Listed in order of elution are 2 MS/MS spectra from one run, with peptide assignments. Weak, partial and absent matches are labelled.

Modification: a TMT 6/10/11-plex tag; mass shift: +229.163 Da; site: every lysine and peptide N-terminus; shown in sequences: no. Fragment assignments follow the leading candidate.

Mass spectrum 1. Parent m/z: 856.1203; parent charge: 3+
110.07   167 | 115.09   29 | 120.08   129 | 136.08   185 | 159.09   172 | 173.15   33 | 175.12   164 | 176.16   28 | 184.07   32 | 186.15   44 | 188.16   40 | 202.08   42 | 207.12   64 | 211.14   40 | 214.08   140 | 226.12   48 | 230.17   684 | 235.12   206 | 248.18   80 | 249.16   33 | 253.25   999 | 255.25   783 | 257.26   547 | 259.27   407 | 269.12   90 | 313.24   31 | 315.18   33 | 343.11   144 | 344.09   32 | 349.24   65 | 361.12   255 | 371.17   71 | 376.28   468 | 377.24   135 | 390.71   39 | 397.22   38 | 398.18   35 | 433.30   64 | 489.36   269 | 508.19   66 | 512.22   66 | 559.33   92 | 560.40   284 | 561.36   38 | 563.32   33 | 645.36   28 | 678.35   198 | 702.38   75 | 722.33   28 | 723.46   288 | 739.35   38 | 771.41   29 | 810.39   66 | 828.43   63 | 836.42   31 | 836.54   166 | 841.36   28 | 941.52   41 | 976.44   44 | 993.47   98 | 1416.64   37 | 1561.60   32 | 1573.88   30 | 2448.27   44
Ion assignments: Imm-F at 120.08; Imm-W at 159.09; y1 at 175.12; tag ion at 230.17; a1 at 349.24; b1 at 377.24; b2 at 563.32; y8 2+ at 645.36; b3 at 678.35; y5 at 702.38; b5 at 993.47; y11 at 1573.88
Plausible peptides:
* FWDWELGNETKPIWMR [medium, 75%]
* anything else [very low, 25%]

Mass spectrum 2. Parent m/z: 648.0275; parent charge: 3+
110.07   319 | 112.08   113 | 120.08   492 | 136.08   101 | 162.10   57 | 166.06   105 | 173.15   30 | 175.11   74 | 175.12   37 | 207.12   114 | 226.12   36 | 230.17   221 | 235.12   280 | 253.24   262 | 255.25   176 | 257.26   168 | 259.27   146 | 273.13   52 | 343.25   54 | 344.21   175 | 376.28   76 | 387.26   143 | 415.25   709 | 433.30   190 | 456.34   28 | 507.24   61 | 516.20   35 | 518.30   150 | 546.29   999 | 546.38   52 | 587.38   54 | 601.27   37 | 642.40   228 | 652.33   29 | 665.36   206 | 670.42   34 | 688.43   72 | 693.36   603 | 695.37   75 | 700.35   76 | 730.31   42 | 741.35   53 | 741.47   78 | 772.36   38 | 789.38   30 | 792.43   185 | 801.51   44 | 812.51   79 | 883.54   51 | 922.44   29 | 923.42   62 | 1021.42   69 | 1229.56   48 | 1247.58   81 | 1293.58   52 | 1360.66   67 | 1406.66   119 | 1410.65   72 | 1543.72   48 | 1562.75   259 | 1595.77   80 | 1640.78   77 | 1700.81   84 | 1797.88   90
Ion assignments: Imm-H at 110.07; y1 at 175.12; tag ion at 230.17; b1 at 343.25; b2 at 456.34; b3 at 587.38; y5 at 601.27; b4-H2O at 670.42; b4 at 688.43; y6 at 730.31; b5 at 801.51
Plausible peptides:
* LIMTLANLIEHSSDR [fairly high, 90%]
Mods: only the fixed ones | Backbone bonds with an ion: 8 of 14

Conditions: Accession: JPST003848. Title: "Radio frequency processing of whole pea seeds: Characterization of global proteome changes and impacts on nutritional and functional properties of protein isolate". Origin (species): Lathyrus oleraceus subsp. oleraceus. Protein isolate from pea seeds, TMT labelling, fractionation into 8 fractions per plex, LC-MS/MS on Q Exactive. Proteins were digested with trypsin. Source instrument: Q Exactive.